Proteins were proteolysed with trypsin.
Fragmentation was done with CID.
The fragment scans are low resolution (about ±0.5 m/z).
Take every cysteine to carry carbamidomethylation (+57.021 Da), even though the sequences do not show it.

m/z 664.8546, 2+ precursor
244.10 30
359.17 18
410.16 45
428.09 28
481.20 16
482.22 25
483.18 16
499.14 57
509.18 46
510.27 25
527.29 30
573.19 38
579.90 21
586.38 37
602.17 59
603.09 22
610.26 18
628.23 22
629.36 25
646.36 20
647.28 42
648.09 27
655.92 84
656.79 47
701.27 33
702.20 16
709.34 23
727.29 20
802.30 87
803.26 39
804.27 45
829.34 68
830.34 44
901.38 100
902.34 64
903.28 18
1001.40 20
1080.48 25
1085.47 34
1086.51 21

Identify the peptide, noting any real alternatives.
GIGTVVTVDQDPK
P(correct): 99%

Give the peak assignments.
244.10  y2
359.17  y3
410.16  b5-H2O
428.09  b5
527.29  b6
579.90  y11++
602.17  y5
603.09  y5 13C
610.26  b7-H2O
628.23  b7
655.92  p-H2O++
701.27  y6
702.20  y6 13C
709.34  b8-H2O
727.29  b8
802.30  y7
803.26  y7 13C
901.38  y8
902.34  y8 13C
1085.47  b11
1086.51  b11 13C

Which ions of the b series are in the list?
b5, b6, b7, b8 and b11.

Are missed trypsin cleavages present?
No.

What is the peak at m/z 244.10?
mz=244.10; ion=y2; description=the last 2 residues (PK), charge 1+

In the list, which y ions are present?
y2, y3, y5, y6, y7, y8 and y11.